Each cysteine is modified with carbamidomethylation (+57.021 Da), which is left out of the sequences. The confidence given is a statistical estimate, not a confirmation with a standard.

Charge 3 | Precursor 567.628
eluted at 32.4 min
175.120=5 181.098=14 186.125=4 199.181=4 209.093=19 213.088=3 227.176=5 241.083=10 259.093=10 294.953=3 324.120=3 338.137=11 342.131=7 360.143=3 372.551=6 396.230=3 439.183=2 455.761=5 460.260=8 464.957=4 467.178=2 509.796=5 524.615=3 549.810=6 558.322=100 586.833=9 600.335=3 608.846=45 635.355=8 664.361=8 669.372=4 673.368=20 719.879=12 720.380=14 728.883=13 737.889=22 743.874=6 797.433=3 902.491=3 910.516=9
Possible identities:
#1 EPEETPVQRPSLYR, probability 99%
Mods: none; From protein: Acylglycerol kinase, mitochondrial (AGK, Q53H12); Position in protein: 264-277; Measured neutral mass: 1699.862 Da; Order taken from the database: P10-Y13
Peak annotations:
175.120,y1
209.093,b2-H2O
241.083,int EE-H2O
259.093,int EE
338.137,b3-H2O
342.131,int EET-H2O
360.143,int EET
396.230,y6 2+
460.260,y7 2+
467.178,b4-H2O
509.796,y8 2+
524.615,y13 3+
549.810,y9-NH3 2+
558.322,y9 2+
600.335,y10-NH3 2+
608.846,y10 2+
635.355,y5
664.361,y11-H2O 2+
673.368,y11 2+
728.883,y12-H2O 2+
737.889,y12 2+
902.491,y7-NH3

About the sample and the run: Sample species: Homo sapiens. The experiment used HCD for fragmentation.